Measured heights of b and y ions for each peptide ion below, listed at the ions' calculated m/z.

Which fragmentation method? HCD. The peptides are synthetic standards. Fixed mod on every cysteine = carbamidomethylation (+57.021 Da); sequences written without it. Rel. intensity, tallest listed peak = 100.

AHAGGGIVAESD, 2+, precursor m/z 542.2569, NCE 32
134.045	78	y1
209.103	17	b2
221.077	100	y2
280.140	13	b3
332.182	23	b8^2+
350.119	7	y3
367.701	18	b9^2+
394.183	6	b5
421.157	11	y4
451.205	23	b6
564.289	84	b7
663.357	100	b8
734.394	68	b9
863.437	46	b10

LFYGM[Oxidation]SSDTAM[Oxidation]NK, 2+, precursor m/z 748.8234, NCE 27
147.113	4	y1
261.156	90	y2
261.160	90	b2
408.191	13	y3
424.223	10	b3
479.228	11	y4
481.245	6	b4
508.705	12	y9^2+
537.216	6	y10^2+
580.276	18	y5
618.747	100	y11^2+
628.280	7	b5
692.281	25	y12^2+
695.303	14	y6
715.312	2	b6
782.335	23	y7
802.344	1	b7
869.367	44	y8
917.371	3	b8
1016.402	16	y9
1018.419	1	b9
1073.424	65	y10
1089.456	2	b10
1236.487	50	y11
1236.491	50	b11
1350.534	1	b12
1383.556	1	y12

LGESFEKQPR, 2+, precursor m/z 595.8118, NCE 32
171.113	24	b2
175.119	8	y1
272.172	36	y2
300.155	13	b3
329.188	2	y5^2+
387.187	7	b4
400.230	23	y3
402.722	10	y6^2+
446.238	54	y7^2+
510.759	28	y8^2+
528.325	40	y4
534.256	3	b5
539.270	100	y9^2+
657.368	41	y5
663.298	3	b6
791.393	2	b7
804.436	35	y6
891.468	39	y7
919.452	8	b8
1020.511	10	y8
1077.532	19	y9

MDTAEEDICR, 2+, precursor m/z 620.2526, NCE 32
175.119	19	y1
247.075	60	b2
335.150	15	y2
348.122	27	b3
448.234	40	y3
563.261	41	y4
692.303	77	y5
821.346	100	y6
892.383	71	y7
993.431	58	y8
1108.458	45	y9

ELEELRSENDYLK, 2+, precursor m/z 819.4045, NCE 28
147.113	68	y1
243.134	9	b2
260.197	51	y2
372.177	7	b3
423.260	58	y3
501.219	7	b4
538.287	7	y4
569.299	17	y9^2+
608.278	27	b10^2+
633.820	17	y10^2+
652.330	11	y5
689.810	10	b11^2+
698.341	14	y11^2+
754.883	23	y12^2+
770.404	10	b6
781.373	2	y6
868.405	11	y7
986.479	13	b8
1024.506	6	y8
1100.522	6	b9
1137.590	5	y9
1215.549	100	b10
1266.632	3	y10
1378.612	64	b11
1395.675	3	y11
1491.696	52	b12

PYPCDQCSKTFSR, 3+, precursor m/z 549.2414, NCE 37
175.119	100	y1
261.123	28	b2
409.219	25	y3
443.216	10	y7^2+
510.267	60	y4
638.362	19	y5
644.774	38	y10^2+
693.300	57	y11^2+
725.394	41	y6
885.425	45	y7
1013.483	21	y8
1128.510	42	y9
1288.541	10	y10

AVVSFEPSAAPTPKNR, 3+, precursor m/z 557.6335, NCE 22
171.113	30	b2
270.181	13	b3
356.709	1	y6^2+
357.213	6	b4
427.746	1	y8^2+
471.262	1	y9^2+
504.282	1	b5
514.310	1	y4
519.788	44	y10^2+
584.309	19	y11^2+
633.324	3	b6
657.844	39	y12^2+
701.360	100	y13^2+
712.410	6	y6
750.894	91	y14^2+
783.447	2	y7
1038.569	3	y10

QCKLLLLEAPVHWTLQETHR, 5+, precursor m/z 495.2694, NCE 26
175.119	7	y1
207.116	10	y3^2+
289.096	2	b2
312.178	9	y2
322.183	8	b5^2+
335.667	7	y5^2+
378.725	15	b6^2+
392.209	4	y6^2+
403.204	4	y9^3+
413.226	20	y3
435.267	6	b7^2+
442.733	6	y7^2+
468.577	35	y11^3+
492.257	100	y12^3+
530.276	16	b4
535.271	16	y13^3+
535.773	14	y8^2+
542.268	29	y4
563.976	5	b14^3+
572.965	45	y14^3+
604.302	20	y9^2+
610.660	9	y15^3+
643.360	13	b5
644.357	8	b16^3+
653.836	4	y10^2+
670.327	17	y5
702.363	46	y11^2+
737.881	42	y12^2+
756.444	8	b6
783.411	4	y6
802.402	32	y13^2+
858.944	6	y14^2+
884.458	6	y7

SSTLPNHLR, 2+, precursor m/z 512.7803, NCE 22
175.071	4	b2
175.119	2	y1
276.119	16	b3
288.203	1	y2
318.682	12	y5^2+
375.224	10	y6^2+
389.203	9	b4
425.262	1	y3
425.748	18	y7^2+
469.264	5	y8^2+
539.305	3	y4
636.358	100	y5
737.358	1	b7
749.442	8	y6
850.489	7	y7